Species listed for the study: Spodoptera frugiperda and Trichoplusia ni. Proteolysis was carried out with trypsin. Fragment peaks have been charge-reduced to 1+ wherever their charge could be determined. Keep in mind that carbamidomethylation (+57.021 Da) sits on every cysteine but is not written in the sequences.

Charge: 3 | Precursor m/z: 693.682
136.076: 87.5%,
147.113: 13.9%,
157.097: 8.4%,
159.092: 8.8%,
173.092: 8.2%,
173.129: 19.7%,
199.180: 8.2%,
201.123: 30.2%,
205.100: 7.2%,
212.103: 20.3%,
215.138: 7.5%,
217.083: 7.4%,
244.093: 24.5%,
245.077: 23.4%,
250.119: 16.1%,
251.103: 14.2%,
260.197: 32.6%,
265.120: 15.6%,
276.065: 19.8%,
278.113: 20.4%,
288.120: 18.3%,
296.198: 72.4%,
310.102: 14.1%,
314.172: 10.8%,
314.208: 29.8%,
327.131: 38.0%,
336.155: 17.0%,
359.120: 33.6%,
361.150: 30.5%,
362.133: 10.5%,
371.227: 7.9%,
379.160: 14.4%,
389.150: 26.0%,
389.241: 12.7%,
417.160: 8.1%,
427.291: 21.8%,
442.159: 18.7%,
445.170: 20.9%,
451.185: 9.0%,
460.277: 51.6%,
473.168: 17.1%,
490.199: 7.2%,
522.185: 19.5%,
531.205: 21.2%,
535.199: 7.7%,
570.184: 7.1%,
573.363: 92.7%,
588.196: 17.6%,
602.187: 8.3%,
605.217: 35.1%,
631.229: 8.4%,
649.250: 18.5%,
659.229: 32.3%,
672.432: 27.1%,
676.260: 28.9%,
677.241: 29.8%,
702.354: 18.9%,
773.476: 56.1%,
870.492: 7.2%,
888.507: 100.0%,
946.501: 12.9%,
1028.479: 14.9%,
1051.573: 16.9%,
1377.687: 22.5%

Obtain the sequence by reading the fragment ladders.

The precursor ion at m/z 693.682 carries charge 3+, so its neutral mass is 2078.024 Da.

y series, C-terminal residue first, counted from water plus a proton (19.018):
y1 147.113: +128.095 = K
y2 260.197: +113.084 = L/I
y3 389.241: +129.044 = E
y4 460.277: +71.036 = A
y5 573.363: +113.086 = L/I
y6 672.432: +99.069 = V
y7 773.476: +101.044 = T
y8 888.507: +115.031 = D
y9 1051.573: +163.066 = Y
y? 1377.687: +326.114 = maybe Y + Y
From the final y ion to the full peptide (MH+): 701.34 = a stretch that the mass alone does not identify

b ladder, read from the N-terminal end, beginning with a proton (1.007):
b2 201.123: +200.116 = a mass that would fit L/I + S, or T + V
b3 314.208: +113.085 = L/I
b4 427.291: +113.083 = L/I
b6 702.354: +275.063 = a mass that would fit C(+57.02) + D
b? 1028.479: +326.125 = maybe Y + Y

Together the steps give [gap 200.116]LL[gap 275.063][gap 326.125]YDTVLAELK, with each open stretch written as its mass. L stands for leucine or isoleucine, which have the same mass.

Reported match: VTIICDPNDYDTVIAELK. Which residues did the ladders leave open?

Gap 200.116 -> VT (200.116)
Gap 275.063 -> C[Carbamidomethyl]D (275.058)
Gap 326.125 -> PND (326.123)
Whole peptide: calculated 2078.024 Da, measured 2078.024.

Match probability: 99%
Identified fragments: [(136.076, "imm(Y)"), (147.113, "y1"), (173.129, "a2"), (201.123, "b2"), (212.103, "int PN"), (215.138, "int TI"), (217.083, "int DT"), (260.197, "y2"), (276.065, "int CD"), (296.198, "b3-H2O"), (314.172, "int IAE"), (314.208, "b3"), (327.131, "int DPN"), (371.227, "y3-H2O"), (389.150, "int ICD"), (389.241, "y3"), (427.291, "b4"), (442.159, "int DPND"), (460.277, "y4"), (573.363, "y5"), (672.432, "y6"), (702.354, "b6"), (773.476, "y7"), (870.492, "y8-H2O"), (888.507, "y8"), (1028.479, "b9"), (1051.573, "y9"), (1377.687, "y12")]